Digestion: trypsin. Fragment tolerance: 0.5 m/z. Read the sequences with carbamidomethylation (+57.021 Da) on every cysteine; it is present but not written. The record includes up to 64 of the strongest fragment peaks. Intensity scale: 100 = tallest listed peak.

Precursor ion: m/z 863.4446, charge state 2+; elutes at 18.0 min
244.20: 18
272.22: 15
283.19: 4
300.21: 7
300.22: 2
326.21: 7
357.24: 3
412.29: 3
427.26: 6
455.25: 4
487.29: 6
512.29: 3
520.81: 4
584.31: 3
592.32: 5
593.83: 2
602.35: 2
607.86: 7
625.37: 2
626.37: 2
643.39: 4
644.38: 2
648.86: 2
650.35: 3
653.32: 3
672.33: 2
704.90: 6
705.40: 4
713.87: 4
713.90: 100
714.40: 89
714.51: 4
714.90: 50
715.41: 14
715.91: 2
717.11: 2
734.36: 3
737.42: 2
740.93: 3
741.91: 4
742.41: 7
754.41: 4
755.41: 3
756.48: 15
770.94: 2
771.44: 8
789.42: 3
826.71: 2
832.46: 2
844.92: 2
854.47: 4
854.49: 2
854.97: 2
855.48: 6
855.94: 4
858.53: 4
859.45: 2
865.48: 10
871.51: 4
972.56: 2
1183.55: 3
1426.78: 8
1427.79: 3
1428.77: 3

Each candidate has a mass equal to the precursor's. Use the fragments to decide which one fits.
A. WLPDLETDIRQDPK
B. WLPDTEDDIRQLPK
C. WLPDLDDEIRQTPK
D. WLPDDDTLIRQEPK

Selected: A, WLPDLETDIRQDPK.

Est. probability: 0.99
Ion assignments:
713.90: y12^2
244.20: y2
756.48: y6
272.22: a2
1426.78: y12
300.21: b2
607.86: y10^2
855.48: b7
487.29: y4
643.39: y5
871.51: y7
754.41: b6
512.29: b4
1427.79: y12+i
972.56: y8
626.37: y5-17
644.38: y5+i
854.49: y7-17